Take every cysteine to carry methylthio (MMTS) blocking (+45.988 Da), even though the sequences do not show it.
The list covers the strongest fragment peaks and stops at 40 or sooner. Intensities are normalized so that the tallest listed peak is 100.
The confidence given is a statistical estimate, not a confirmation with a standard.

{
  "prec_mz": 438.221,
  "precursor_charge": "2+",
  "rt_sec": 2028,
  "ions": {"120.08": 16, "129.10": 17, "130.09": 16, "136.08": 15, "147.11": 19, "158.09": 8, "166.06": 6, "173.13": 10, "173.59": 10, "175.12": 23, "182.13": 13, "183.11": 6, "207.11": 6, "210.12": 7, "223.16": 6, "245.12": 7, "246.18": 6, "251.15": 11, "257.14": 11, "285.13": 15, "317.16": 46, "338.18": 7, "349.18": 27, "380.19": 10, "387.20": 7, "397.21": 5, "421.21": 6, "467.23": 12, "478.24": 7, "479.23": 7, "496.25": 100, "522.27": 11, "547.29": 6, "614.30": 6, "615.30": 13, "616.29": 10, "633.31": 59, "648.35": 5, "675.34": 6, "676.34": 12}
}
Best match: [Acetyl]-SIHFSSR (prob. 99%)
Modifications: acetylation on the N-terminus
Formula: C38H58N12O12
Monoisotopic mass: 874.4297 Da
Backbone bonds with an ion: 5 of 6
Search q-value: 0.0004
Protein: Keratin, type II cytoskeletal 7 (Krt7, Q9DCV7)
Residues: 2-8
Measured neutral mass: 874.427 Da
Order not fixed by the main ion series: S1-I2
Assigned peaks: 120.08 imm(F) | 158.09 y1-NH3 | 175.12 y1 | 223.16 int IH-CO | 245.12 y2-NH3 | 251.15 int IH | 257.14 int HF-CO | 285.13 int HF | 317.16 y5²⁺ | 349.18 y3 | 380.19 b3 | 478.24 y4-H2O | 479.23 y4-NH3 | 496.25 y4 | 614.30 b5 | 615.30 y5-H2O | 616.29 y5-NH3 | 633.31 y5

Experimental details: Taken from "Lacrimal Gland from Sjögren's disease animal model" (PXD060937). Taxonomy: Mus musculus. Sample conditions: material: lacrimal gland; strain: NOR/LtJ (NOD-derived); health: Sjögren's disease model (dry eye); time: 38 weeks of age; extract: urea lysate, S-Trap tryptic digest. Protein digestion was performed with trypsin. Acquired on Orbitrap Fusion ETD with HCD.